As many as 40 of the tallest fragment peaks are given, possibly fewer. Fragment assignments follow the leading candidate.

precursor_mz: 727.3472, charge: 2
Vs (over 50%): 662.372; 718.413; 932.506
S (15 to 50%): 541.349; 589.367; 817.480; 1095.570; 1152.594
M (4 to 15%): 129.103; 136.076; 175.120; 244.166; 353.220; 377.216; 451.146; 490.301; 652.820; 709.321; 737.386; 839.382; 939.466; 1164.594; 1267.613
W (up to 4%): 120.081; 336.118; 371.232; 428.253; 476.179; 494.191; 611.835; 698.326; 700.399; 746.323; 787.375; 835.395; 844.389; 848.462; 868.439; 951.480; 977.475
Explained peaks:
y1 +R: 175.120
y3 +TT: 377.216
y4 +I: 490.301
y5 +V: 589.367
y6 +E: 718.413
y7 +V: 817.480
y8 +D: 932.506
y9 +Y: 1095.570
y10 +G: 1152.594
y11 +D: 1267.613
y6-H2O: 700.399
int(DGY): 336.118
int(DDGY): 451.146
immonium Y: 136.076
Interpretation: ADDGYDVEVITTR
Reliability: 0.99
Calculated monoisotopic mass: 1452.6733 Da; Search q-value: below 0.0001; Observed mass: 1452.680 Da; Order not fixed by the main ion series: A1-D2

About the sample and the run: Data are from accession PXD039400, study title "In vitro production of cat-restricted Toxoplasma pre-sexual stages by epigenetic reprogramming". The study covers Homo sapiens and Toxoplasma gondii RH. Conditions of this sample: strain: RH AP2XII-1 mAID / AP2XI-2 mAID; material: infected human foreskin fibroblast cells; genotype: AP2XII-1 and AP2XI-2 conditional double knockdown (auxin-inducible degron); treatment: indole-3-acetic acid (AP2 depletion); time: 48 h; medium: DMEM with 10% fetal bovine serum. Digestion was done with trypsin. Mass spectrometer used: Q Exactive HF.